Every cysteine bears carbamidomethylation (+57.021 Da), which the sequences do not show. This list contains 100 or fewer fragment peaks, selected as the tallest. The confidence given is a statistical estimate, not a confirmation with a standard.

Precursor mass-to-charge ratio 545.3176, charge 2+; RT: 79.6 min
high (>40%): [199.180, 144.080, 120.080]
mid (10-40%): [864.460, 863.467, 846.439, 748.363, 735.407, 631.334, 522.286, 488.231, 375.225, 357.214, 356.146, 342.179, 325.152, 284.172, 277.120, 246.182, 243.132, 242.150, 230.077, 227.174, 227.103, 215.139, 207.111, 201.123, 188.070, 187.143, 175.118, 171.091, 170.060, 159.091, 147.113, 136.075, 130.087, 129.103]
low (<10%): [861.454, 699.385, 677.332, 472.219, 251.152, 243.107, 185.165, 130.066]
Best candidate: LIQNVFEVK
Posterior probability: 99%
Lower-ranked matches: none found
PTMs: none
Monoisotopic mass: 1088.6230 Da
Precursor mass error: -2.2 ppm
Explained intensity: 52%
Cleavages seen: 6 of 8
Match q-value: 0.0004
Source protein: Exocyst complex component 5 (Exoc5, P97878)
Location: 275-283
Protein's organism: Rattus norvegicus
Neutral mass: 1088.621 Da
Annotation:
120.08  immonium F
129.10  y1-H2O+
130.09  y1-NH3+
147.11  y1+
199.18  a2+
227.17  b2+
242.15  internal-IQ
243.11  internal-QN
246.18  y2+
277.12  internal-FE
342.18  internal-QNV
357.21  y3-H2O+
375.23  y3+
522.29  y4+
735.41  y6+
846.44  y7-NH3+
863.47  y7+

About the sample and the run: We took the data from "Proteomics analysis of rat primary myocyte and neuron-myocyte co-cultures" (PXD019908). Sampled organism(s): Rattus norvegicus. The peptides come from proteins digested with trypsin. Data acquired on Q Exactive.